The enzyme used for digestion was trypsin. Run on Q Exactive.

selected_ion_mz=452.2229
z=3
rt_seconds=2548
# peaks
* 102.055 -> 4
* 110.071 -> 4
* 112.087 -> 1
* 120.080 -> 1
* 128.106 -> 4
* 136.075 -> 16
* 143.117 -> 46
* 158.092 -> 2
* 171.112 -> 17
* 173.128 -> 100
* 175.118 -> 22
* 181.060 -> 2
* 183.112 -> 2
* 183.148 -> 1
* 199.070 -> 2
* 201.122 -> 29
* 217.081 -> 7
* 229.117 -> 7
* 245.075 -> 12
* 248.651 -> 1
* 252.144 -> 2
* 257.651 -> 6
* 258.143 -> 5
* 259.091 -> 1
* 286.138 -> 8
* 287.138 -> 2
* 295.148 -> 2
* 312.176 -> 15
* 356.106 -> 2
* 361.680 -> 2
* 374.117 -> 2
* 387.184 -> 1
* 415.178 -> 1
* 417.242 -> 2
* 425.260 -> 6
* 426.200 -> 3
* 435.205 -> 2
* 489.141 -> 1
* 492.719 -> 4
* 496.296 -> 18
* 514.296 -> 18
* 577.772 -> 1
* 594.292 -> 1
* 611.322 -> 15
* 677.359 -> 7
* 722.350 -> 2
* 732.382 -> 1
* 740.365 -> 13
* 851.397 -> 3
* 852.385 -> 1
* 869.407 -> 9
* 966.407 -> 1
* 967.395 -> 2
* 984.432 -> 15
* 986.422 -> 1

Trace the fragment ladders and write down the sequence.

Precursor record: m/z 452.2229 | charge 3+ | neutral mass 1353.647 Da.

y series, C-terminal residue first, counted from water plus a proton (19.018):
y1 175.118: +156.100 = R
y2 312.176: +137.058 = H
y3 425.260: +113.084 = L/I
y4 496.296: +71.036 = A
y5 611.322: +115.026 = D
y6 740.365: +129.043 = E
y7 869.407: +129.042 = E
y8 984.432: +115.025 = D
Last y -> MH+ (whole peptide): 370.22 = an open gap

Beginning at a proton (1.007), read the b ions from the N-terminus:
b2 201.122: +200.115 = a gap, perhaps L/I + S, or T + V
b3 258.143: +57.021 = G

From b 258.143, y 984.432 and the neutral mass: 113.09 = L/I

These steps get as far as (200.115 Da)GLDEEDALHR, leaving the gaps open. Each L may be isoleucine.

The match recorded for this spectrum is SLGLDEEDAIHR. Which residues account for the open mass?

200.115: SL, 200.116 by calculation
Calculated mass 1353.652 Da; observed 1353.647 Da.

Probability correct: 0.99
Annotation:
y1	175.118
y2	312.176
y3	425.260
y4	496.296
y4^2	248.651
y5	611.322
y6	740.365
y7	869.407
y7^2	435.205
y8	984.432
y8^2	492.719
y10^2	577.772
b2	201.122
b3	258.143
y1-NH3	158.092
y2-NH3	295.148
y5-NH3	594.292
y6-H2O	722.350
y6-H2O^2	361.680
y7-H2O	851.397
y7-NH3	852.385
y7-H2O^2	426.200
b2-H2O	183.112
a2	173.128
int. LG-CO	143.117
int. LG	171.112
int. DE-CO	217.081
int. LD	229.117
int. DE	245.075
int. EE	259.091
int. GLD	286.138
int. DEE-H2O	356.106
int. DEE	374.117
int. GLDE	415.178
int. DEED	489.141
immonium E	102.055
immonium H	110.071
immonium R-NH3	112.087